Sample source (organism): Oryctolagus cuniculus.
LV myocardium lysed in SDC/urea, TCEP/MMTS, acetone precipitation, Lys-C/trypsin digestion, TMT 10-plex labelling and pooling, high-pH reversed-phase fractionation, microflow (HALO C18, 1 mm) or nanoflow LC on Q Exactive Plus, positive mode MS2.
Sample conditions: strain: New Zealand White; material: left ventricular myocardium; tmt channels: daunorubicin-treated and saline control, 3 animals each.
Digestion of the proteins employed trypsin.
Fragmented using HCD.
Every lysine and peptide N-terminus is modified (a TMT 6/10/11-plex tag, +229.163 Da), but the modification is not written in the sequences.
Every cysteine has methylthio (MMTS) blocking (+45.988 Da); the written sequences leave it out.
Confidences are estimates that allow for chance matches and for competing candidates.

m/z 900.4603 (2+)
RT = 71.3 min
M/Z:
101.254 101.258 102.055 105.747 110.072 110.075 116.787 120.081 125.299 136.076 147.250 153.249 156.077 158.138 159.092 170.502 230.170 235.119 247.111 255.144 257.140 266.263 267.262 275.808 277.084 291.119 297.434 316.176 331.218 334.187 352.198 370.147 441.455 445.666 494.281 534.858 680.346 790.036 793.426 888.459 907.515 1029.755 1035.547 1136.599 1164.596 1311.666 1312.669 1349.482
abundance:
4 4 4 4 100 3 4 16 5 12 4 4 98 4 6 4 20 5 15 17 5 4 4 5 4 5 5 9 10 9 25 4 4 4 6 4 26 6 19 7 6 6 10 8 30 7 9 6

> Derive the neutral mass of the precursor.
Evaluating 2 × (m/z − 1.00728) gives 1798.906 Da.

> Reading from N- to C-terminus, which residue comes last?
It is histidine (H).

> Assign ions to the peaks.
ion	m/z
Imm-H	110.072
y1+	156.077
b8+	1164.596
b4+	680.346
y3+	352.198
whole tag	230.170
b5+	793.426
y2+	255.144
Imm-F	120.081
Imm-Y	136.076
b7+	1035.547
b1+	331.218
b9+ iso1	1312.669
y3-H2O+	334.187
a8+	1136.599
b9+	1311.666
b2+	494.281
HP internal	235.119
Imm-E	102.055

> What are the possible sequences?
1) TYGEILEEFHPVH [high]

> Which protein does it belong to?
NADH dehydrogenase [ubiquinone] 1 subunit C2 (ALG8, G1SEF1), residues 108 to 120.

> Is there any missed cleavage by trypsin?
No, none.

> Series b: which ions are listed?
b1, b2, b4, b5, b7, b8 and b9.

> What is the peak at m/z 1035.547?
The ion b7+ gives the peak at m/z 1035.547; it corresponds to the first 7 residues (TYGEILE), charge 1+.